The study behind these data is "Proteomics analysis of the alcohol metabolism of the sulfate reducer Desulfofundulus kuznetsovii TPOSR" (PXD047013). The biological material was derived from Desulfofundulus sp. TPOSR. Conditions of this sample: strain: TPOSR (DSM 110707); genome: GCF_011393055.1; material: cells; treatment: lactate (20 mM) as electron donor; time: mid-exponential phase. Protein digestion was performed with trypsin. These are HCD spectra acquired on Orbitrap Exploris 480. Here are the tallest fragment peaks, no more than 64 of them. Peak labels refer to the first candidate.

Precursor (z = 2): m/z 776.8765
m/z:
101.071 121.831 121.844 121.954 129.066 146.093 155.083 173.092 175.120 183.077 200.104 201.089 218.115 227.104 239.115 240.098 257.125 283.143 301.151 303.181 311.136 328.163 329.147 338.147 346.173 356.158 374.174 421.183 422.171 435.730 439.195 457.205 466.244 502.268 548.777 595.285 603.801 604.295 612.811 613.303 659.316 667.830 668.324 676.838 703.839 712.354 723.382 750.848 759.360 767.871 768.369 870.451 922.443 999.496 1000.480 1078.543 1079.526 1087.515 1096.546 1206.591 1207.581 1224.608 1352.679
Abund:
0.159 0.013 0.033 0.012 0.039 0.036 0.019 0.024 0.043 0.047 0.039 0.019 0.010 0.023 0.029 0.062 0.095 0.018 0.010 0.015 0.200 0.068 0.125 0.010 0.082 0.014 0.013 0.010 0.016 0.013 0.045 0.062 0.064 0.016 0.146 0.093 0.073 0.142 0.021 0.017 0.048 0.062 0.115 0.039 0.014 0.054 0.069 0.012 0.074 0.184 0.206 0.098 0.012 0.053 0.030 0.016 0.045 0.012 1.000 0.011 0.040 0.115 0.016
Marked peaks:
m/z 175.120: y1 +R
m/z 303.181: y2 +Q
m/z 466.244: y3 +Y
m/z 595.285: y4 +E
m/z 723.382: y5 +K
m/z 870.451: y6 +F
m/z 435.730: y6^2
m/z 999.496: y7 +E
m/z 1096.546: y8 +P
m/z 548.777: y8^2
m/z 1224.608: y9 +Q
m/z 612.811: y9^2
m/z 1352.679: y10 +Q
m/z 676.838: y10^2
m/z 712.354: y11^2 +A
m/z 201.089: b2 +EA
m/z 329.147: b3 +Q
m/z 457.205: b4 +Q
m/z 1087.515: b9
m/z 1078.543: y8-18
m/z 1079.526: y8-17
m/z 1206.591: y9-18
m/z 1207.581: y9-17
m/z 603.801: y9-18^2
m/z 604.295: y9-17^2
m/z 667.830: y10-18^2
m/z 668.324: y10-17^2
m/z 703.839: y11-17^2
m/z 183.077: b2-18
m/z 311.136: b3-18
m/z 439.195: b4-18
m/z 173.092: a2
m/z 301.151: a3
m/z 767.871: prec-18^2
m/z 768.369: prec-17^2
m/z 200.104: internal-AQ
m/z 227.104: internal-PE
m/z 257.125: internal-QQ
m/z 328.163: internal-AQQ
m/z 374.174: internal-PEF
m/z 502.268: internal-PEFK
m/z 101.071: imm(Q)
Proposed peptide: EAQQPEFKEYQR [very high, 99%]
Modifications: none
Elemental formula: C68H101N19O23
Theoretical neutral mass: 1551.7318 Da
Matched intensity: 86%
Measured neutral mass: 1551.738 Da
Residues the ladder does not order: none